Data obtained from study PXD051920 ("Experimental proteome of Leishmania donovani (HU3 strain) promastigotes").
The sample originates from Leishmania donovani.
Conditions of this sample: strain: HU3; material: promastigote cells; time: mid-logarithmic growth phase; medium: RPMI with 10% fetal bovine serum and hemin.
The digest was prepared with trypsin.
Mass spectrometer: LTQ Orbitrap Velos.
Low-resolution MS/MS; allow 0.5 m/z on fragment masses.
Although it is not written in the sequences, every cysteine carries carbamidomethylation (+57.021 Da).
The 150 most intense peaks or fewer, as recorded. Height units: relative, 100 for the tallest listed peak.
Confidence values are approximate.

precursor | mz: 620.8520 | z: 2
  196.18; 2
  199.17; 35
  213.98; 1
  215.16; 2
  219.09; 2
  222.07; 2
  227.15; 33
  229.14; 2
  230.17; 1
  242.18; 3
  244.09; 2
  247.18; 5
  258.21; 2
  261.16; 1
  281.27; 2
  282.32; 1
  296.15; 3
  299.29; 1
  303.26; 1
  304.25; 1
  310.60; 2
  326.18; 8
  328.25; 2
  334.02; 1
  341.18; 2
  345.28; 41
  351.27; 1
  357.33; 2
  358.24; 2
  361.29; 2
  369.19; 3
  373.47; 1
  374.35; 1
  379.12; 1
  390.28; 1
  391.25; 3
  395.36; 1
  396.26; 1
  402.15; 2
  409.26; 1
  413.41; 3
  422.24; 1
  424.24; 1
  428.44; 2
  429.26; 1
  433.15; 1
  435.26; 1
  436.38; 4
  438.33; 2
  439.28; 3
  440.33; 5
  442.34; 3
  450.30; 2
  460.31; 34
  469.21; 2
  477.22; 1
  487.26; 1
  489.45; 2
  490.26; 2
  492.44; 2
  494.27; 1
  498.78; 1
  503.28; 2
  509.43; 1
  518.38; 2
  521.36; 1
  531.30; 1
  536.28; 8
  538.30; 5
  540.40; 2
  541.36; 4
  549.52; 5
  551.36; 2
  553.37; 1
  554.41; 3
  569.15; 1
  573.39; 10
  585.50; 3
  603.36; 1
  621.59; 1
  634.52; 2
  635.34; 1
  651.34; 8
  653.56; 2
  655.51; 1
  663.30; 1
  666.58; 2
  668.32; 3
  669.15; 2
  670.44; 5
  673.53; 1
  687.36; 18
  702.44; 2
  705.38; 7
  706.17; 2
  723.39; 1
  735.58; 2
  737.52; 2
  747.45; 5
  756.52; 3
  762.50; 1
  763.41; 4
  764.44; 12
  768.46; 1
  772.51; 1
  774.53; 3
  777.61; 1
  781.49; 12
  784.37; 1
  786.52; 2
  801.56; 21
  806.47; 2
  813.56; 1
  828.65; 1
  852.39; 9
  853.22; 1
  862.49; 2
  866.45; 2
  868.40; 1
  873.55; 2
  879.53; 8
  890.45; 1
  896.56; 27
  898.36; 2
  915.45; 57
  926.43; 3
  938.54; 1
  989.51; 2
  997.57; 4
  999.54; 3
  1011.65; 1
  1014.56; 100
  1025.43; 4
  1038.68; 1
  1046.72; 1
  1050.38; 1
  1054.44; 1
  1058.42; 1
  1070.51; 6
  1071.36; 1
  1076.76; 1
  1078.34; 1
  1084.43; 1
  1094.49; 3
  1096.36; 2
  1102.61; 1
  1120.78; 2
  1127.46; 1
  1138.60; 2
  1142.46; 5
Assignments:
199.17: a2
227.15: b2
328.25: y3-NH3
345.28: y3
440.33: b4
442.34: y4-H2O
460.31: y4
536.28: b5-H2O
554.41: b5
573.39: y5
651.34: b6-NH3
668.32: b6
669.15: b6 isotope
670.44: y6-NH3
687.36: y6
763.41: b7-H2O
764.44: b7-NH3
781.49: b7
801.56: y7
879.53: b8-NH3
896.56: b8
915.45: y8
997.57: y9-NH3
1014.56: y9
Peptide call: LIVNNNIDPTK [confident, 99%]
Mods: none
Precursor mass error: +5.8 ppm
Intensity explained: 65%